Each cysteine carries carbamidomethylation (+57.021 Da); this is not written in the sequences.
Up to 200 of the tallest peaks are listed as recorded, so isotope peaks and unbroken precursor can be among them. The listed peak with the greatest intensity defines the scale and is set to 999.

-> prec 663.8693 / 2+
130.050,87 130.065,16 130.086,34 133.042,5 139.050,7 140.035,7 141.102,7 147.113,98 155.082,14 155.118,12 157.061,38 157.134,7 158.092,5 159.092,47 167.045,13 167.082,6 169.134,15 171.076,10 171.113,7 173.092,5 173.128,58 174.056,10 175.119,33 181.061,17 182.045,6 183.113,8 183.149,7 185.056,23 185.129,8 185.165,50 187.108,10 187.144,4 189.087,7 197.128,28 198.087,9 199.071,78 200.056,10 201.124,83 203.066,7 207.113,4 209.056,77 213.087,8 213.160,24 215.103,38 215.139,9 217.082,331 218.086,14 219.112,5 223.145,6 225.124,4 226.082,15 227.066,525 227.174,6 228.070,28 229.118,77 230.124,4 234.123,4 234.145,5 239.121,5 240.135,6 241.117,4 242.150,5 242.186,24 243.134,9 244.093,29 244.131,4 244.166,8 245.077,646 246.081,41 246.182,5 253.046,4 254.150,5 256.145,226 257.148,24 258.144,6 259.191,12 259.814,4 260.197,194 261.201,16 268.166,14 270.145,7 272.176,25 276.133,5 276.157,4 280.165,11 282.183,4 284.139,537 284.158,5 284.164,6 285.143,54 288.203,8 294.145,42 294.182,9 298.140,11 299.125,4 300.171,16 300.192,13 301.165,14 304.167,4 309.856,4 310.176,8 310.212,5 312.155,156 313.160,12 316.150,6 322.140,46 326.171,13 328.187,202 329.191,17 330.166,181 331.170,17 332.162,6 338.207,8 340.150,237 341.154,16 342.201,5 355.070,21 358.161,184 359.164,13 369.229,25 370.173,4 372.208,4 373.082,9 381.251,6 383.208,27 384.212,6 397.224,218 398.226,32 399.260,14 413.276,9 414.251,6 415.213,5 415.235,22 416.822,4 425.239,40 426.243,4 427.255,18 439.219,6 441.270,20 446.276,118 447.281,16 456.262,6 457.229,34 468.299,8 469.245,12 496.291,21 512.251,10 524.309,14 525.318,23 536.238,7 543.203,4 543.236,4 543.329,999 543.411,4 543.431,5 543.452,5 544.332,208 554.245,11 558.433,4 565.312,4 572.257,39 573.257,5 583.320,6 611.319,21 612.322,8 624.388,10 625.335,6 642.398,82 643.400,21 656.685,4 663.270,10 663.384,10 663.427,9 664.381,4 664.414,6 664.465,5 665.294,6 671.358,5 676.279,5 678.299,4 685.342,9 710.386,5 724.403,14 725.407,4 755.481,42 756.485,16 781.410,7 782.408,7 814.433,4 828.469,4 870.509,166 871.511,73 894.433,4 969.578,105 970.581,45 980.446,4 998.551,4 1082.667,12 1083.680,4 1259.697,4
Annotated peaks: 147.113 (y1 +K), 260.197 (y2 +L), 446.276 (y3 +W), 543.329 (y4 +P), 642.398 (y5 +V), 755.481 (y6 +L), 870.509 (y7 +D), 969.578 (y8 +V), 1082.667 (y9 +L), 245.077 (b2 +[+42.0106]-DS), 358.161 (b3 +L), 457.229 (b4 +V), 572.257 (b5 +D), 685.342 (b6 +L), 130.086 (y1-NH3), 242.186 (y2-H2O), 525.318 (y4-H2O), 227.066 (b2-H2O), 340.150 (b3-H2O), 439.219 (b4-H2O), 554.245 (b5-H2O), 130.050 (a1), 217.082 (a2), 330.166 (a3), 169.134 (internal VP-CO), 173.128 (internal SL-CO), 183.113 (internal SL-H2O), 185.165 (internal LV-CO), 187.108 (internal VD-CO), 197.128 (internal VP), 201.124 (internal SL), 213.160 (internal LV), 215.103 (internal VD), 229.118 (internal DL), 256.145 (internal PW-CO), 272.176 (internal WL-CO), 282.183 (internal SLV-H2O), 284.139 (internal PW), 300.171 (internal WL), 300.192 (internal SLV), 310.212 (internal LVP), 328.187 (internal LVD), 383.208 (internal VPW), 397.224 (internal PWL), 425.239 (internal DLVP), 427.255 (internal VDLV), 441.270 (internal LVDL), 496.291 (internal LVPW), 159.092 (imm W), 218.086 (a2 isotope), 228.070 (b2-H2O isotope), 230.124 (internal DL isotope), 246.081 (b2 isotope), 257.148 (internal PW-CO isotope), 261.201 (y2 isotope), 285.143 (internal PW isotope), 329.191 (internal LVD isotope), 331.170 (a3 isotope), 341.154 (b3-H2O isotope), 359.164 (b3 isotope), 384.212 (internal VPW isotope), 398.226 (internal PWL isotope), 426.243 (internal DLVP isotope), 447.281 (y3 isotope), 573.257 (b5 isotope), 643.400 (y5 isotope), 756.485 (y6 isotope), 871.511 (y7 isotope), 970.581 (y8 isotope)
Possible sequences:
1. [+42.0106]-DSLVDLVPWLK [99%]
Formula: C63H99N13O18
Calculated mass: 1325.7231 Da
Error: +0.7 ppm
Intensity explained: 80%
Cleavages seen: 9 of 10
Source protein: Steroid 17-alpha-hydroxylase/17,20 lyase (CYP17A1, P05093)
Position in protein: 212-222
Neutral mass: 1325.724 Da

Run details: organism=Homo sapiens. Recorded for this sample: clinical group: histologically normal; time: fetal; material: ovary; extract: SDS-PAGE gel protein fractionation; method: gel fractionation, LTQ Orbitrap Velos; fraction: 16. Proteolysis was carried out with trypsin. Fragmentation was carried out by HCD.